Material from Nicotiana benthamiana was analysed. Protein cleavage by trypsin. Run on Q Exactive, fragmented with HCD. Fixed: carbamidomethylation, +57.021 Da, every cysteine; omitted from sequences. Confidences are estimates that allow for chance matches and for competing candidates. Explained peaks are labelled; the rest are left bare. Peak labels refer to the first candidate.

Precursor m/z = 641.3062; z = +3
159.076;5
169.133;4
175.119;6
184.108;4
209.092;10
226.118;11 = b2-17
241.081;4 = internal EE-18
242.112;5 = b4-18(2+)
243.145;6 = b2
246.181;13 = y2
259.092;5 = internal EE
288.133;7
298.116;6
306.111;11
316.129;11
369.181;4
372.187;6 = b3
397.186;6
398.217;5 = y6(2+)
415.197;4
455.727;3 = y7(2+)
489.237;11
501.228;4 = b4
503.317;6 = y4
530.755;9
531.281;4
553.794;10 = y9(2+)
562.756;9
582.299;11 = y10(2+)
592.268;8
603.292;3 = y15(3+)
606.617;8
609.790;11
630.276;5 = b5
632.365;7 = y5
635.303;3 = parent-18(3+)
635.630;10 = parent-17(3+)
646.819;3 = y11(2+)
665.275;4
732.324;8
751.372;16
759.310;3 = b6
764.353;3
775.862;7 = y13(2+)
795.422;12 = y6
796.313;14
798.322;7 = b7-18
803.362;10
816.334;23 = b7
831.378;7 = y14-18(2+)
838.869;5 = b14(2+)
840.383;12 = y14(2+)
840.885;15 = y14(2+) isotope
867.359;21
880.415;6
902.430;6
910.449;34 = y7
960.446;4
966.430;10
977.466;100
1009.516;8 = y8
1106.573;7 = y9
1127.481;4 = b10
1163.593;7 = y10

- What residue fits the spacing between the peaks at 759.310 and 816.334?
  The peaks are 57.024 apart, matching glycine (G) with residue mass 57.021.

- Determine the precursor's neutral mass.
  Subtract 1.00728 from the m/z and multiply the result by 3: 1920.897 Da.

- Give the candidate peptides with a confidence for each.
  NKEEEEGPVDYEKEVK, 0.99
Likely co-fragmented peptide: SAM[Oxidation]PEGYVQER/2 at m/z 641.79, with 159.076: b2 | 175.119: y1 | 306.111: b3 | 751.372: y6 | 880.415: y7 | 977.466: y8